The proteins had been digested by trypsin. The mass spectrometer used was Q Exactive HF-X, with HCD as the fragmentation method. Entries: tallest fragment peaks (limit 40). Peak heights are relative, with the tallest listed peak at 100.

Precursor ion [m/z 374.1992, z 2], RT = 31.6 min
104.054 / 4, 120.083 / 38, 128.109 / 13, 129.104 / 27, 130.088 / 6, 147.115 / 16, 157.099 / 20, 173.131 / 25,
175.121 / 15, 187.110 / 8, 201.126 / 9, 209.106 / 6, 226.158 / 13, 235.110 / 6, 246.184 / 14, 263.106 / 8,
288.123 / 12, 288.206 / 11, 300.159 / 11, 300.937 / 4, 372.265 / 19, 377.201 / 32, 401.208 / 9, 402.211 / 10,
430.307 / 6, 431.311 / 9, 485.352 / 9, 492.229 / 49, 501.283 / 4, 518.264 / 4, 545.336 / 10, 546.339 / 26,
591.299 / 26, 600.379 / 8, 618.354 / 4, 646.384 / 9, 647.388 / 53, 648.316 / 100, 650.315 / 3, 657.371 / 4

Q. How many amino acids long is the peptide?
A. 7 residues long.

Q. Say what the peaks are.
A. [(175.121, "y1"), (377.201, "y3"), (492.229, "y4"), (591.299, "y5"), (648.316, "y6"), (157.099, "b2"), (129.104, "a2"), (104.054, "M immonium")]

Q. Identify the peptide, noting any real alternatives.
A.
* VGVDMAR [high]

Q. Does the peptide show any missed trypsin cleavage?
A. None present.

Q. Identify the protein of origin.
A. OsmC family protein (KII88_00260, A0AB35FW16, Leuconostoc gelidum), residues 78 to 84; it is shared, with other genes numbering 1.